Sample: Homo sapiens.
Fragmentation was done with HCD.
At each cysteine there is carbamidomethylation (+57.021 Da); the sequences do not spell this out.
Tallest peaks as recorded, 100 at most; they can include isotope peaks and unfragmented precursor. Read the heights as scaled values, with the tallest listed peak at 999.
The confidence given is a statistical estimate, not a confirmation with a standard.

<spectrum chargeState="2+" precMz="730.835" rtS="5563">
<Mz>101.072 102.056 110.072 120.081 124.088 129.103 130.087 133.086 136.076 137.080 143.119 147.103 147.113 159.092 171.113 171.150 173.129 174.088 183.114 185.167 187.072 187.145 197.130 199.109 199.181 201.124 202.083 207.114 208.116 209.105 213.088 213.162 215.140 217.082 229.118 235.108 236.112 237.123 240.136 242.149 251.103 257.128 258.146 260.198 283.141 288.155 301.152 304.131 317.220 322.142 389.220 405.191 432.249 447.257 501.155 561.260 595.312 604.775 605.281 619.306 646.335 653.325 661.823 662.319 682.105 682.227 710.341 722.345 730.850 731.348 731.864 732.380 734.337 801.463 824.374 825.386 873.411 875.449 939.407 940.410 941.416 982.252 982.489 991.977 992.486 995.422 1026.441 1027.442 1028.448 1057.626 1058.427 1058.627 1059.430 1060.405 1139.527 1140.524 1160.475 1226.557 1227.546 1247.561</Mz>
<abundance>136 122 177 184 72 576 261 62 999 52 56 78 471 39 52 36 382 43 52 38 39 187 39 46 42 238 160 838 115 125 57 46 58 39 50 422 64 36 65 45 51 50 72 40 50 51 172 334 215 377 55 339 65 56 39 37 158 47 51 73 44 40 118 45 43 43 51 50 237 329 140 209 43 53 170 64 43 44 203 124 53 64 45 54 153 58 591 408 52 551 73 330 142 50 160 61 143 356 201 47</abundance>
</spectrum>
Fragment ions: y1 147.113 | y2 260.198 | y3 317.220 | y4 432.249 | y5 595.312 | y6 710.341 | y7 824.374 | y8 939.407 | y9 1026.441 | y10 1139.527 | y11 1226.557 | b2 235.108 | b3 322.142 | y1-H2O 129.103 | y1-NH3 130.087 | y10-H2O 2+ 561.260 | y11-H2O 2+ 604.775 | b3-H2O 304.131 | a2 207.114 | int GI-CO 143.119 | int GI 171.113 | int SL-CO 173.129 | int SL-H2O 183.114 | int SL 201.124 | int YS 251.103 | int SLS 288.155 | Imm-Y 136.076 | Imm-Y M+1 137.080 | a2 M+1 208.116 | b2 M+1 236.112 | y11-H2O 2+ M+1 605.281 | y8 M+1 940.410 | y8 M+2 941.416 | y9 M+1 1027.442 | y9 M+2 1028.448 | y10 M+1 1140.524
Interpretation: AYSLSDNDYDGIK
Conf.: very high, 99%
Close rivals: -
Explained intensity: 56%
Bonds covered: 11 of 12
Taxon: Homo sapiens
Precursor neutral mass: 1459.655 Da
Residues whose order the peaks leave open: A1-Y2